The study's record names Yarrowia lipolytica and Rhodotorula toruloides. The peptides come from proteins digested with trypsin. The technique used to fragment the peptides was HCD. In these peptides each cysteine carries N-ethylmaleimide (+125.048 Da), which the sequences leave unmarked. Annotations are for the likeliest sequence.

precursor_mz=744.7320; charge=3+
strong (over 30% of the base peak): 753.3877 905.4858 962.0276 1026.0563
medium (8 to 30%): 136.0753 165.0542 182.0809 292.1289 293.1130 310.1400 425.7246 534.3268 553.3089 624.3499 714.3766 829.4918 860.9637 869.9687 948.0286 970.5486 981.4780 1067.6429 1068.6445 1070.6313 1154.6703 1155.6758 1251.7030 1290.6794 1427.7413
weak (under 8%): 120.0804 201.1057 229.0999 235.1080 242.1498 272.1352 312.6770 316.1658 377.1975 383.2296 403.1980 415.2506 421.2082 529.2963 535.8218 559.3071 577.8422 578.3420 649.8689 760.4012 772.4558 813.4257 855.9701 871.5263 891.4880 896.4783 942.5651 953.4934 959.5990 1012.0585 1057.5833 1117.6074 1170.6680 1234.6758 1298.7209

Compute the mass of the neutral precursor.
Computed: 2231.174 Da. Method: (m/z − 1.00728) × 3.

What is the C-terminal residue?
Tyrosine (Y)

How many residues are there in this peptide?
Its length is 20 residues.

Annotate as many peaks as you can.
m/z 136.0753: imm(Y)
m/z 182.0809: y1
m/z 201.1057: internal PM-CO
m/z 229.0999: internal PM
m/z 242.1498: internal LQ
m/z 272.1352: b2
m/z 292.1289: y2-H2O
m/z 293.1130: y2-NH3
m/z 310.1400: y2
m/z 312.6770: b6^2
m/z 377.1975: b7^2
m/z 383.2296: internal PTLA
m/z 425.7246: b8^2
m/z 553.3089: b5
m/z 624.3499: b6
m/z 714.3766: b13^2
m/z 753.3877: b7
m/z 813.4257: b15^2
m/z 860.9637: b16-H2O^2
m/z 869.9687: b16^2
m/z 896.4783: b17-H2O^2
m/z 905.4858: b17^2
m/z 962.0276: b18^2
m/z 981.4780: b9
m/z 1026.0563: b19^2
m/z 1234.6758: y11-NH3
m/z 1251.7030: y11
m/z 1290.6794: b12
m/z 1427.7413: b13

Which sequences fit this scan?
1) RDPALAEPMPLVHPTLALQY (prob. 99%)

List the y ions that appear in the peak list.
y1, y2 and y11.

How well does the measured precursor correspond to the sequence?
The m/z should be 744.7330 in theory, so the error is -1.4 ppm.

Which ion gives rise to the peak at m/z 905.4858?
For m/z 905.4858, the assignment is b17^2: the first 17 residues (RDPALAEPMPLVHPTLA), charge 2+.

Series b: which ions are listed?
b2, b5, b6, b7, b8, b9, b12, b13, b15, b16, b17, b18 and b19.